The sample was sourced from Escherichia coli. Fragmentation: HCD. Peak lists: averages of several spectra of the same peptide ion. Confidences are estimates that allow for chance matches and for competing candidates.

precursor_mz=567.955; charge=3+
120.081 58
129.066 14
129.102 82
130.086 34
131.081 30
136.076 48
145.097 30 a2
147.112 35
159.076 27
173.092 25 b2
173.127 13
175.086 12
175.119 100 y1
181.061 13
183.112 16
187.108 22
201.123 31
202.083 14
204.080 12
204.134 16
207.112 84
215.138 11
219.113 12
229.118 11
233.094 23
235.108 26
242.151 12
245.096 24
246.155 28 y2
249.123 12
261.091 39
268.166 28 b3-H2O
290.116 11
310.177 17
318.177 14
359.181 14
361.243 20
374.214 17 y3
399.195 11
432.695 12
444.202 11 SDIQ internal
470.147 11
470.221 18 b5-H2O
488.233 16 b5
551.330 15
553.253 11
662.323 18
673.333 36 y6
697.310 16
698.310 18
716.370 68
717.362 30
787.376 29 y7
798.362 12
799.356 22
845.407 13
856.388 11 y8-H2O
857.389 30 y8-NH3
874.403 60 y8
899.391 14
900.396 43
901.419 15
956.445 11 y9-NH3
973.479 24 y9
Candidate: ATLSDIQVSNGNQQAR [confident]
Elemental formula: C68H116N24O27 | Theoretical neutral mass: 1700.8442 Da | Explained intensity: 29% | Cleavages seen: 9 of 15 | Species: Escherichia coli